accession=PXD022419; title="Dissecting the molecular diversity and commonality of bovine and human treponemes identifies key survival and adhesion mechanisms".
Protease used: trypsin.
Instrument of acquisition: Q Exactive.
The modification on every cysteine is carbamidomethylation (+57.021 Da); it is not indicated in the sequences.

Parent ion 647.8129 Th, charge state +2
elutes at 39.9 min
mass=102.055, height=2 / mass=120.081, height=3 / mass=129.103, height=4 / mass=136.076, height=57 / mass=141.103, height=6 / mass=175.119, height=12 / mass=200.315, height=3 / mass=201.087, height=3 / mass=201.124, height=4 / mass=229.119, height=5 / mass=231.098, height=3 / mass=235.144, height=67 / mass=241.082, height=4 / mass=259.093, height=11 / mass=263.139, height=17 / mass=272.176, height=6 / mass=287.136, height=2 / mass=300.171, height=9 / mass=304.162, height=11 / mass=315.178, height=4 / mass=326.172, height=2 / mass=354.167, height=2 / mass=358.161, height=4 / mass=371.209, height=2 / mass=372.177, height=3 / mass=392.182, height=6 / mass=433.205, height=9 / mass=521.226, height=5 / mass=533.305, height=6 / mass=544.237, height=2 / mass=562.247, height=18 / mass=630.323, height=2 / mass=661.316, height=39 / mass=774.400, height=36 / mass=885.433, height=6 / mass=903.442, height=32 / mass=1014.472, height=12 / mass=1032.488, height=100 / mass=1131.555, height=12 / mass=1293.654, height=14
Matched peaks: 175.119 y1, 304.162 y2, 433.205 y3, 562.247 y4, 661.316 y5, 774.400 y6, 903.442 y7, 1032.488 y8, 1131.555 y9, 263.139 b2, 392.182 b3, 521.226 b4, 287.136 y2-NH3, 544.237 y4-H2O, 885.433 y7-H2O, 1014.472 y8-H2O, 235.144 a2, 201.124 int. VE-CO, 229.119 int. VE, 231.098 int. EE-CO, 241.082 int. EE-H2O, 259.093 int. EE, 354.167 int. EEI-H2O, 358.161 int. VEE, 372.177 int. EEI, 102.055 imm. E, 136.076 imm. Y
ID: YVEEIVEEER
Confidence: 0.99
PTMs: none; Explained intensity: 88%; Protein match: Histidine ammonia-lyase (hutH, A0AAE6M7T2)